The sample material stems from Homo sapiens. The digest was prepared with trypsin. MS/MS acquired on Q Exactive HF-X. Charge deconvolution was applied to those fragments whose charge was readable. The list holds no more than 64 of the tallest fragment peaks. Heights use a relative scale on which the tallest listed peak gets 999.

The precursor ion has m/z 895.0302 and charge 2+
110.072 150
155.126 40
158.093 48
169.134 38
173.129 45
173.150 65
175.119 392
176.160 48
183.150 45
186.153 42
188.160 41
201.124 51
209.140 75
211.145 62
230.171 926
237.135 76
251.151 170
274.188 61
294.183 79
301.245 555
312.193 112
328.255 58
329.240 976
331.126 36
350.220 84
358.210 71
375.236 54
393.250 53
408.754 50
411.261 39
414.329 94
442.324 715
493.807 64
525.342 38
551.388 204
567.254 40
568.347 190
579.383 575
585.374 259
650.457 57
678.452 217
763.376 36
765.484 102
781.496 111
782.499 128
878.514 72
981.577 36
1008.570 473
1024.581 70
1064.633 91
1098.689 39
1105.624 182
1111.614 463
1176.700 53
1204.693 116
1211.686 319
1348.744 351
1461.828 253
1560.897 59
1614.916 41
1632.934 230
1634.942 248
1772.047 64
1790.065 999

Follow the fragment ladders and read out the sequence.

The precursor ion (m/z 895.0302, charge 2+) has a neutral mass of 1788.046 Da.

Here is the y series, read from the C-terminus and starting from water plus a proton (19.018):
y1 175.119: +156.101 = R
y2 274.188: +99.069 = V
y3 375.236: +101.048 = T
y5 585.374: +210.138 = a gap that may be L/I + P (this step gives no order)
y7 781.496: +196.122 = a gap that may be P + V (this step gives no order)
y9 1024.581: +243.085 = a gap that may be D + Q, or E + N, or G + W (this step gives no order)
y10 1111.614: +87.033 = S
Intact peptide (MH+) less the final y ion: 677.44 = a gap (residues unknown)

We read the b series from the N-terminus, starting from a proton (1.007):
b1 329.240: +328.233 = V with the terminal +229.16
b2 442.324: +113.084 = L/I
b3 579.383: +137.059 = H
b4 678.452: +99.069 = V
b5 765.484: +87.032 = S
b7 1008.570: +243.086 = a gap that may be D + Q, or E + N, or G + W (this step gives no order)
b8 1105.624: +97.054 = P
b9 1204.693: +99.069 = V

The steps fix (tmt)-VLHVS{243.086}PV{210.138}TVR, where a mass stands for residues that they leave open. L is written for L/I.

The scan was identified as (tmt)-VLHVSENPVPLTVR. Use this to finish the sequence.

- EN: calculated 243.086, observed 243.086
- PL: calculated 210.137, observed 210.138
The peptide's calculated mass is 1788.046 Da.

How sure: confident
Matched peaks:
* 175.119 = y1
* 274.188 = y2
* 375.236 = y3
* 585.374 = y5
* 781.496 = y7
* 1024.581 = y9
* 1111.614 = y10
* 329.240 = b1
* 442.324 = b2
* 579.383 = b3
* 678.452 = b4
* 765.484 = b5
* 1008.570 = b7
* 1105.624 = b8
* 1204.693 = b9
* 158.093 = y1-NH3
* 358.210 = y3-NH3
* 568.347 = y5-NH3
* 878.514 = y8-NH3
* 301.245 = a1
* 414.329 = a2
* 551.388 = a3
* 650.457 = a4
* 1176.700 = a9
* 173.129 = TV-CO internal
* 183.150 = PL-CO internal
* 201.124 = TV internal
* 209.140 = HV-CO internal
* 211.145 = PL internal
* 237.135 = HV internal
* 251.151 = LH internal
* 294.183 = PVP internal
* 312.193 = PLT internal
* 331.126 = SEN internal
* 350.220 = LHV internal
* 411.261 = VPLT internal
* 110.072 = immonium H
* 230.171 = whole tag